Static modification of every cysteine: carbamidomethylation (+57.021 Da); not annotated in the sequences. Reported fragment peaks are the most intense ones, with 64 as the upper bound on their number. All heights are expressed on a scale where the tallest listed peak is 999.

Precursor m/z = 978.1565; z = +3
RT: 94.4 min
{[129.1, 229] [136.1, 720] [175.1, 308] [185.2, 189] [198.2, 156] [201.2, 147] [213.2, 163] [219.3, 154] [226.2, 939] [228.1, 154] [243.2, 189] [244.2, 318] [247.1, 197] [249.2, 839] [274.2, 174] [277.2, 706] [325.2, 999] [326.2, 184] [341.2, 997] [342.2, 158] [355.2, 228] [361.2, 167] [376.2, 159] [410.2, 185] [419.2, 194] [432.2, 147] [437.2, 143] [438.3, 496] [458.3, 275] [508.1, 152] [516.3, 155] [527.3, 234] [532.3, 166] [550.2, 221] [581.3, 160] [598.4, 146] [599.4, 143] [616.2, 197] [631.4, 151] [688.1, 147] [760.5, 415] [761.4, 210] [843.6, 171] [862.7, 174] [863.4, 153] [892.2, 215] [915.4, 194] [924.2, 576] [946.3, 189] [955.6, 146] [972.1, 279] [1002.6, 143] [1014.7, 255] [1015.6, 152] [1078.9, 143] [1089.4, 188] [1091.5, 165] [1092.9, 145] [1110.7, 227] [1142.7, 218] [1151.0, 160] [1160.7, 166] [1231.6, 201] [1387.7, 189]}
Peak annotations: {"325.2": "b6(2+)", "341.2": "y3", "226.2": "y2-H2O", "249.2": "a2", "136.1": "imm Y", "277.2": "b2", "924.2": "y17(2+)", "244.2": "y2", "129.1": "y1-H2O", "1142.7": "y21(2+)", "1231.6": "y11", "1089.4": "y9", "1160.7": "y10", "376.2": "b3", "631.4": "b6-H2O", "1002.6": "y8"}
Peptide call: YLVDGTPQVLPTFGNVAASFHM[+15.9949]TEPPK, probability 0.90
Elemental formula: C134H202N32O40S
Calculated mass: 2931.4477 Da
Matched intensity: 45%
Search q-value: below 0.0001
Residues whose order the peaks leave open: Y1-L2, D4-T6, P7-L10, P11-V16, F20-E24, P26-K27

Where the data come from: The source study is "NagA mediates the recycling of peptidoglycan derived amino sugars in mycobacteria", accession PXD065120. The sample was obtained from Mycolicibacterium smegmatis. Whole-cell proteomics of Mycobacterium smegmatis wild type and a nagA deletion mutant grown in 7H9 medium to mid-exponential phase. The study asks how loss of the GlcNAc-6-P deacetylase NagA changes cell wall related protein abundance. Sample conditions: material: whole cells; medium: Middlebrook 7H9; time: mid-exponential phase (OD600 0.8); genotype: nagA deletion mutant. The proteins had been digested by trypsin. The spectra were recorded on Orbitrap Fusion. Fragment masses are of low resolution, good to about 0.5 m/z.